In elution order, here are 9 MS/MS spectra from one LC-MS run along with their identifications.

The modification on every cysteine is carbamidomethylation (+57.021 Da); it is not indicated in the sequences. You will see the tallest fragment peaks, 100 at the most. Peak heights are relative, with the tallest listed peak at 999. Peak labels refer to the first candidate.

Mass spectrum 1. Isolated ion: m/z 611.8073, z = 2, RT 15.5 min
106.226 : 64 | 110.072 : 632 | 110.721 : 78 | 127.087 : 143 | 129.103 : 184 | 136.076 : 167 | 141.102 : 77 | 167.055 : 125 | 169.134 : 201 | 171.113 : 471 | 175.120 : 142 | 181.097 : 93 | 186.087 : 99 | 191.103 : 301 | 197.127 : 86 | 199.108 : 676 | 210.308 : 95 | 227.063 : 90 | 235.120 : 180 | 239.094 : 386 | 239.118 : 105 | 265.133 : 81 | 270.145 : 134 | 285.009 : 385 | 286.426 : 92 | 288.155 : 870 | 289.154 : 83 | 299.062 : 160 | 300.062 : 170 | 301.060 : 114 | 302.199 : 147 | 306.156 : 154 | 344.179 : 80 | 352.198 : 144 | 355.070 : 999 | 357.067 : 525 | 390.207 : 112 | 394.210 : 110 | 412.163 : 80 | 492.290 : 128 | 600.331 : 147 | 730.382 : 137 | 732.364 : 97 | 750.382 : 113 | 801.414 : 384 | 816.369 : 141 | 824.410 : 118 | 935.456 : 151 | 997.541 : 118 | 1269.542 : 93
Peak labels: 191.103 [y2 +TA]; 288.155 [y3 +P]; 306.156 [b3 +APH]; 750.382 [b7]; 935.456 [b9 +GQ]; 270.145 [y3-H2O]; 732.364 [b7-H2O]; 141.102 [a2]; 344.179 [int(ITE)]; 352.198 [int(HTI)]; 110.072 [imm H]
Putative peptide: APHTITEGQPTA [highly likely]
Modified residues: none | Formula: C52H83N15O19 | Monoisotopic mass: 1221.5990 Da | Mass error: +0.9 ppm | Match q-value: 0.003 | Source protein: Uncharacterized protein (PTTT1_LOCUS14864, A0A8J9X570) | Species: Phaeodactylum tricornutum

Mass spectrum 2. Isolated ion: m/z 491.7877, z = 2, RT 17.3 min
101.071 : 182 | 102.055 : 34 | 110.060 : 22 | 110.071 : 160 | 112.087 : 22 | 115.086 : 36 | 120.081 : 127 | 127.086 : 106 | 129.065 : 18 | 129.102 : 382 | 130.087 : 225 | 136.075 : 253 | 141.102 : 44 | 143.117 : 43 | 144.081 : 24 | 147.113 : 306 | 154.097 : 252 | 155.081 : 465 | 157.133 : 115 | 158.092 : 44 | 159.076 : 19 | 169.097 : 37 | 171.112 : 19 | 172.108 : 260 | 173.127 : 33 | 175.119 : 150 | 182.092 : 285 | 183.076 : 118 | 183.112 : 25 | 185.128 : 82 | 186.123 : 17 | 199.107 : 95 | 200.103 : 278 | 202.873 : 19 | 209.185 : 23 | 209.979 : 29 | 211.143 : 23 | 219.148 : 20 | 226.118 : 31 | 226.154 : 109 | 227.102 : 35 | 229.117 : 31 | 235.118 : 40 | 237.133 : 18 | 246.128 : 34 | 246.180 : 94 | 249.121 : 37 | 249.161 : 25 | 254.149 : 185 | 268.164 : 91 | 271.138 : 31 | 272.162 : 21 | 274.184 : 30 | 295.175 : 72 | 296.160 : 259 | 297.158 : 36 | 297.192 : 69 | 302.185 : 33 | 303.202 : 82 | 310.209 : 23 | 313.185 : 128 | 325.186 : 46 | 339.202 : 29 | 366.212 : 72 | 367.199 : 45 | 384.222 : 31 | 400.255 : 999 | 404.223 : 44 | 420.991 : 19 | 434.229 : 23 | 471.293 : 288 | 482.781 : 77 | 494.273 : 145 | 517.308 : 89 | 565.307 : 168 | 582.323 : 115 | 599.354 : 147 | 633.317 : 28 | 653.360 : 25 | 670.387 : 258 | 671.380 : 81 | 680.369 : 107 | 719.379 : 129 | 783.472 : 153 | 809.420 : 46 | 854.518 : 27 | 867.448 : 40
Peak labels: 147.113 [y1 +K]; 246.180 [y2 +V]; 303.202 [y3 +G]; 400.255 [y4 +P]; 471.293 [y5 +A]; 599.354 [y6 +Q]; 670.387 [y7 +A]; 783.472 [y8 +L]; 854.518 [y9 +A]; 200.103 [b2 +QA]; 313.185 [b3 +L]; 384.222 [b4 +A]; 680.369 [b7 +QAP]; 129.102 [y1-H2O]; 130.087 [y1-NH3]; 582.323 [y6-NH3]; 653.360 [y7-NH3]; 182.092 [b2-H2O]; 183.076 [b2-NH3]; 295.175 [b3-H2O]; 296.160 [b3-NH3]; 366.212 [b4-H2O]; 367.199 [b4-NH3]; 494.273 [b5-H2O]; 565.307 [b6-H2O]; 719.379 [b8-H2O]; 101.071 [a1]; 172.108 [a2]; 482.781 [precursor-H2O^2+]; 127.086 [int(PG-CO)]; 141.102 [int(AP-CO)]; 155.081 [int(PG)]; 157.133 [int(AL-CO)]; 169.097 [int(AP)]; 185.128 [int(AL)]; 226.118 [int(APG)]; 254.149 [int(PGV)]; 271.138 [int(AQA)]; 297.158 [int(QAP)]; 325.186 [int(APGV)]
Putative peptide: QALAQAPGVK [almost certain]
Modified residues: none | Formula: C43H75N13O13 | Monoisotopic mass: 981.5607 Da | Mass error: +0.1 ppm | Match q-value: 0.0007 | Source protein: aspartate-semialdehyde dehydrogenase (PHATRDRAFT_10757, B7FUX7) | Species: Phaeodactylum tricornutum

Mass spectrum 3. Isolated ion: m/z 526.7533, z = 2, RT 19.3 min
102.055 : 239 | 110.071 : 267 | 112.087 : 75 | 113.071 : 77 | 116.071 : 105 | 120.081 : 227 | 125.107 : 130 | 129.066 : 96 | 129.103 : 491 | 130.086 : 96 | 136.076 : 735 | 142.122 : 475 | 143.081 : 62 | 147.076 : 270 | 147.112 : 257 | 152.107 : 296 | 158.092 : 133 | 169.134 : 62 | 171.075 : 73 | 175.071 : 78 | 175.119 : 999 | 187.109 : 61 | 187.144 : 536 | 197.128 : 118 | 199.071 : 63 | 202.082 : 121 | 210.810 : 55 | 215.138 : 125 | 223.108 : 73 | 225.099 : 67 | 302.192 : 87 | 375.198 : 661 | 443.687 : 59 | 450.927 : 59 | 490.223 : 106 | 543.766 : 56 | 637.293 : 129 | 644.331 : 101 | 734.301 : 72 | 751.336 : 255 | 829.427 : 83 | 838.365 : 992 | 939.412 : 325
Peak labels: 175.119 [y1 +R]; 375.198 [y3 +AE]; 490.223 [y4 +D]; 637.293 [y5 +F]; 751.336 [y6 +N]; 838.365 [y7 +S]; 939.412 [y8 +T]; 215.138 [b2 +LT]; 158.092 [y1-NH3]; 734.301 [y6-NH3]; 197.128 [b2-H2O]; 187.144 [a2]; 202.082 [int(SN)]; 102.055 [imm E]; 112.087 [imm R-NH3]; 120.081 [imm F]
Putative peptide: LTSNFDAER [almost certain]
Modified residues: none | Formula: C44H69N13O17 | Monoisotopic mass: 1051.4934 Da | Mass error: -1.3 ppm | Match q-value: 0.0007 | Source protein: Acetyl-coa carboxylase (ACC1, B7G7S4) | Species: Phaeodactylum tricornutum

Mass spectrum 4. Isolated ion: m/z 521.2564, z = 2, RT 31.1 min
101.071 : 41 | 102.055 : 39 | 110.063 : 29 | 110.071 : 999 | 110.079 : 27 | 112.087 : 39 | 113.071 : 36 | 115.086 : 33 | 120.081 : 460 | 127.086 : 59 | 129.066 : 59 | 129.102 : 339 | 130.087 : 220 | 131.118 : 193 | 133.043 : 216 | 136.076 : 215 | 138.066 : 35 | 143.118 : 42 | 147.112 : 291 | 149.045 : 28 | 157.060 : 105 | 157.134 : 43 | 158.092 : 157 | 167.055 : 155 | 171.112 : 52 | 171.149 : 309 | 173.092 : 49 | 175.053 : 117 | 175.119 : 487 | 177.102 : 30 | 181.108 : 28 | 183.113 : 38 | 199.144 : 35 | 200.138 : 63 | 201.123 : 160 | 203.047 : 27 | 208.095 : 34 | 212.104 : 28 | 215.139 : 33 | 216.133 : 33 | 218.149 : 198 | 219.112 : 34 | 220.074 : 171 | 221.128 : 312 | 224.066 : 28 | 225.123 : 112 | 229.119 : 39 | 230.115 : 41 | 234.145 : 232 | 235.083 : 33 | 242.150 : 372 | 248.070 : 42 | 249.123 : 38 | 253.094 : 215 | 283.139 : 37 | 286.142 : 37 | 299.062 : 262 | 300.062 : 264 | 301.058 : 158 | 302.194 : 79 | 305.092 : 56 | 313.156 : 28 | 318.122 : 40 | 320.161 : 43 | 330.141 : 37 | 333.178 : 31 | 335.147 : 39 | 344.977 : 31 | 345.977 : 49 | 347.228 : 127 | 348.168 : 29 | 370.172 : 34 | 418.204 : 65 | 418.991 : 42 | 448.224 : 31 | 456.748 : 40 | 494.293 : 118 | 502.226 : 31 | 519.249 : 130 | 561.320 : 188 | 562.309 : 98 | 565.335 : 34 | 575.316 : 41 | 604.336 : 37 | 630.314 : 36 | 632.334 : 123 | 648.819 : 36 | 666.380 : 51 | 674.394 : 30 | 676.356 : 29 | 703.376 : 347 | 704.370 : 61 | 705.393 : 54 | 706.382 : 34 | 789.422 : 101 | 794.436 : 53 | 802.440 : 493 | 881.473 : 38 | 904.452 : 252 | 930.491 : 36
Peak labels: 147.112 [y1 +K]; 234.145 [y2 +S]; 347.228 [y3 +L]; 494.293 [y4 +F]; 565.335 [y5 +A]; 666.380 [y6 +T]; 794.436 [y8 +GA]; 881.473 [y9 +S]; 248.070 [b2 +CS]; 305.092 [b3 +G]; 129.102 [y1-H2O]; 130.087 [y1-NH3]; 216.133 [y2-H2O]; 133.043 [a1]; 220.074 [a2]; 120.081 [imm F]
Putative peptide: CSGATAFLSK [almost certain]
Modified residues: only the fixed ones | Formula: C44H72N12O15S | Monoisotopic mass: 1040.4961 Da | Mass error: +2.1 ppm | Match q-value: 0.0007 | Source protein: Glucose-methanol-choline oxidoreductase N-terminal domain-containing protein (PTTT1_LOCUS27126, A0A8J9SAT9) | Species: Phaeodactylum tricornutum

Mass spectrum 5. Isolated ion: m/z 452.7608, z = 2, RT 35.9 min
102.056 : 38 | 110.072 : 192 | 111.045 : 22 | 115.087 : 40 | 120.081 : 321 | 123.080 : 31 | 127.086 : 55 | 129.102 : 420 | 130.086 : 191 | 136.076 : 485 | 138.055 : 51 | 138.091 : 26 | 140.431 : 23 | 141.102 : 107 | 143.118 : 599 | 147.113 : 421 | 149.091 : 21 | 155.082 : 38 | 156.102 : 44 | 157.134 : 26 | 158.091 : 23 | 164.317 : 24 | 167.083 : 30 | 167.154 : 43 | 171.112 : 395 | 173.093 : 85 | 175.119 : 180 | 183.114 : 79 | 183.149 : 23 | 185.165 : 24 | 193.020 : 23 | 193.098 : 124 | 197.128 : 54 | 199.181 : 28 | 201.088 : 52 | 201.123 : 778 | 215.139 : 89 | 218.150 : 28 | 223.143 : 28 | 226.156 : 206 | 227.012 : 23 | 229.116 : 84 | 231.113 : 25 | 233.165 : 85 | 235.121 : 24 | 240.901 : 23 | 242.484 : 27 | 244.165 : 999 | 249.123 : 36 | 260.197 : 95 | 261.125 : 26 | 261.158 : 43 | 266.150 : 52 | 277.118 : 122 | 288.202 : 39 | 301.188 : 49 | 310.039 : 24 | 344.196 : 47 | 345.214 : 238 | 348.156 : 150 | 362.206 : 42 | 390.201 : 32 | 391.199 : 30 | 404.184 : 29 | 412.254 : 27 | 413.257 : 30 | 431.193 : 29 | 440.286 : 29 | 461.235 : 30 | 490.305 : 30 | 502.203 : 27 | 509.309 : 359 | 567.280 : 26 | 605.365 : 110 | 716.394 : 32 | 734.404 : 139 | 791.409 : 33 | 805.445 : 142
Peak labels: 147.113 [y1 +K]; 244.165 [y2 +P]; 345.214 [y3 +T]; 605.365 [y5 +FL]; 734.404 [y6 +E]; 805.445 [y7 +A]; 171.112 [b2 +VA]; 129.102 [y1-H2O]; 130.086 [y1-NH3]; 226.156 [y2-H2O]; 440.286 [y4-H2O]; 716.394 [y6-H2O]; 143.118 [a2]; 173.093 [int(AE-CO)]; 197.128 [int(LT-H2O)]; 201.088 [int(AE)]; 215.139 [int(LT)]; 233.165 [int(FL-CO)]; 249.123 [int(EF-CO)]; 261.158 [int(FL)]; 277.118 [int(EF)]; 344.196 [int(FLT-H2O)]; 348.156 [int(AEF)]; 362.206 [int(FLT)]; 390.201 [int(EFL)]; 102.056 [imm E]; 120.081 [imm F]
Putative peptide: VAEFLTPK [almost certain]
Modified residues: none | Formula: C43H69N9O12 | Monoisotopic mass: 903.5066 Da | Mass error: +0.5 ppm | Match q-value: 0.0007 | Source protein: Gfo/Idh/MocA-like oxidoreductase N-terminal domain-containing protein (PHATRDRAFT_49287, B7GA38) | Species: Phaeodactylum tricornutum

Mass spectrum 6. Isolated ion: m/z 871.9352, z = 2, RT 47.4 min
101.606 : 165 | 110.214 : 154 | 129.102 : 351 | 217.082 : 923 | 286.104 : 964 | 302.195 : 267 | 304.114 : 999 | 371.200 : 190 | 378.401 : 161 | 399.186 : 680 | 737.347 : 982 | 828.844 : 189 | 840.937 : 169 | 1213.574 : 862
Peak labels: 737.347 [y6]; 1213.574 [y11]; 217.082 [b2 +SE]; 304.114 [b3 +S]; 129.102 [y1-H2O]; 286.104 [b3-H2O]; 399.186 [b4-H2O]
Putative peptide: SESLIGGFSKPYDQSK [highly likely]
Modified residues: none | Formula: C77H119N19O27 | Monoisotopic mass: 1741.8523 Da | Mass error: +2.0 ppm | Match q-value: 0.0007 | Source protein: NADP-dependent oxidoreductase domain-containing protein (PHATRDRAFT_49777, B7GBV3) | Species: Phaeodactylum tricornutum

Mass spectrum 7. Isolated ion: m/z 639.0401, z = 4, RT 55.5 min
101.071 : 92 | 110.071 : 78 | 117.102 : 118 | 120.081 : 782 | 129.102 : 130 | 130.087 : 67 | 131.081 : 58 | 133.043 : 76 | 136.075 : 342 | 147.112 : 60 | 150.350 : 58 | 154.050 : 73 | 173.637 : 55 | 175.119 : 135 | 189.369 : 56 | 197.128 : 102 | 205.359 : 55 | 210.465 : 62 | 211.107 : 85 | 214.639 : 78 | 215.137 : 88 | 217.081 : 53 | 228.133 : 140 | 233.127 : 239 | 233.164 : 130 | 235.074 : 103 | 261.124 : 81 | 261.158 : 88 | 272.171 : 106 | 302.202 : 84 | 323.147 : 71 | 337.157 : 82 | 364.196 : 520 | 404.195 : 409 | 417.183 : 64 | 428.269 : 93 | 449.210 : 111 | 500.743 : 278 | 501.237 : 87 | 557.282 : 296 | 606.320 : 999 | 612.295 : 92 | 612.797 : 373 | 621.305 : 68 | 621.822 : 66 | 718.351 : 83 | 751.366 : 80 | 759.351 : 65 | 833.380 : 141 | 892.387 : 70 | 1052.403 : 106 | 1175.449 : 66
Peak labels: 175.119 [y1 +R]; 272.171 [y2 +P]; 428.269 [y3 +R]; 214.639 [y3^2+]; 364.196 [y6^2+ +SPD]; 500.743 [y9^2+ +SAD]; 557.282 [y10^2+ +L]; 621.305 [y11^2+ +Q]; 751.366 [y13^2+ +PY]; 892.387 [b7]; 1052.403 [b8 +C]; 612.797 [y11-NH3^2+]; 449.210 [b4-H2O]; 759.351 [b6-H2O]; 215.137 [a2]; 233.127 [int(PY-CO)]; 261.124 [int(PY)]; 101.071 [imm Q]; 110.071 [imm H]; 120.081 [imm F]; 133.043 [imm C(cam)]; 136.075 [imm Y]
Putative peptide: EISHYFDCPYQLSADSPDRPR [highly likely]
Modified residues: only the fixed ones | Formula: C111H161N31O37S | Monoisotopic mass: 2552.1390 Da | Mass error: -3.0 ppm | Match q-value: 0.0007 | Source protein: Protein phosphatase (PTTT1_LOCUS52620, A0A8J9XA82) | Species: Phaeodactylum tricornutum

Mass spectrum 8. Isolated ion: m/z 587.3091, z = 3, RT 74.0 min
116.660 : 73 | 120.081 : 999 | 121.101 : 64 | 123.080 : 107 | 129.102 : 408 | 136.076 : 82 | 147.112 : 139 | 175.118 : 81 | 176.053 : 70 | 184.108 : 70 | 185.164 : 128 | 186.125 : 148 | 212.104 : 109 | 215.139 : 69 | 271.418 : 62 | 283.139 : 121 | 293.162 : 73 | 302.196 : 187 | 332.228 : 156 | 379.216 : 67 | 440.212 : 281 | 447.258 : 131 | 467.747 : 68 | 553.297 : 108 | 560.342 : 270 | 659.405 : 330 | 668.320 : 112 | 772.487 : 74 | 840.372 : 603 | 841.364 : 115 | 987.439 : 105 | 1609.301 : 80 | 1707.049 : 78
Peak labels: 147.112 [y1 +K]; 332.228 [y3 +GK]; 447.258 [y4 +D]; 560.342 [y5 +L]; 659.405 [y6 +V]; 772.487 [y7 +L]; 841.364 [b8]; 129.102 [y1-H2O]; 120.081 [imm F]
Putative peptide: [Gln->pyro-Glu]-QTVEIDGDFLVLDGKK [highly likely]
Modified residues: cyclisation to pyroglutamate on the N-terminus | Formula: C79H126N18O27 | Monoisotopic mass: 1758.9040 Da | Mass error: +0.8 ppm | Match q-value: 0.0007 | Source protein: Glyceraldehyde-3-phosphate dehydrogenase (GapC1, Q9M7R4) | Species: Phaeodactylum tricornutum

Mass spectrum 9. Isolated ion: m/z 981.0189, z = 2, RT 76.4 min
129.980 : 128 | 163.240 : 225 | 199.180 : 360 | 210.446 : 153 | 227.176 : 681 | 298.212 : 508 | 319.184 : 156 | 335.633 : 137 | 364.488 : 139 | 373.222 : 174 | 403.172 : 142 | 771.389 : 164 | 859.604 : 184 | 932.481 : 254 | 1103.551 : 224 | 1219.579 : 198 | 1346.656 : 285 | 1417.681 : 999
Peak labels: 373.222 [y3 +TPR]; 1103.551 [y10]; 1346.656 [y12 +QD]; 1417.681 [y13 +A]; 227.176 [b2 +LI]; 298.212 [b3 +A]; 771.389 [y7-NH3]; 199.180 [a2]
Putative peptide: LIAFVAQDDSLQVTSTPR [highly likely]
Modified residues: none | Formula: C86H141N23O29 | Monoisotopic mass: 1960.0266 Da | Mass error: -1.7 ppm | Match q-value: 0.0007 | Source protein: ABC transporter domain-containing protein (PTTT1_LOCUS159, A0A8J9TC08) | Species: Phaeodactylum tricornutum

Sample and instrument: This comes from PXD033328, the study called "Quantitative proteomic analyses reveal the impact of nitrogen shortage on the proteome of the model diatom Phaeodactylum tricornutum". The sample is from Phaeodactylum tricornutum. The sample: strain: Pt1 CCMP2561; material: cells; time: 7 days. For digestion, trypsin was used. Acquisition: HCD on Q Exactive HF.